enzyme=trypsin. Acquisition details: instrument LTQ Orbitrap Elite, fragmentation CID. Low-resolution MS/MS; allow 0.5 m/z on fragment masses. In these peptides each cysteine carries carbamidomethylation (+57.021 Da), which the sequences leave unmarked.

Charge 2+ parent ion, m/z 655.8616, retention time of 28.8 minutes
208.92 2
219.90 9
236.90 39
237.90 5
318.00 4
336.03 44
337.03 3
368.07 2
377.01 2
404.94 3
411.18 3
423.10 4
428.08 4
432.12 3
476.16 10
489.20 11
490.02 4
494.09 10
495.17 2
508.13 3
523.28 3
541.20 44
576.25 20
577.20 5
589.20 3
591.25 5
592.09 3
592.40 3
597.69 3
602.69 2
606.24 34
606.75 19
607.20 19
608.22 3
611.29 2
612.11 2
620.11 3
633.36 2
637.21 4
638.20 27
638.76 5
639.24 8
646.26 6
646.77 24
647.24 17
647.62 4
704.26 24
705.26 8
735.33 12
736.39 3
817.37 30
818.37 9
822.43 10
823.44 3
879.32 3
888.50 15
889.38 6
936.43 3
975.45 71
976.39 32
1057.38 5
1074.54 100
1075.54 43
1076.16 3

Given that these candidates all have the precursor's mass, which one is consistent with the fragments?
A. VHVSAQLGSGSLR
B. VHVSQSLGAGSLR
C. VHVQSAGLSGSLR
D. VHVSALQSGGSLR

Candidate D.

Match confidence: 0.99
Fragment ions:
ion	m/z
b2	236.90
b3	336.03
b4	423.10
y4	432.12
b5-H2O	476.16
y5	489.20
y5 M+1	490.02
b5	494.09
b5 M+1	495.17
y6	576.25
y6 M+1	577.20
b6-H2O	589.20
y12^2+	606.24
precursor-H2O^2+	646.77
y7	704.26
y7 M+1	705.26
b7	735.33
b7 M+1	736.39
y8	817.37
y8 M+1	818.37
b8	822.43
b8 M+1	823.44
b9	879.32
y9	888.50
y9 M+1	889.38
b10	936.43
y10	975.45
y10 M+1	976.39
y11	1074.54
y11 M+1	1075.54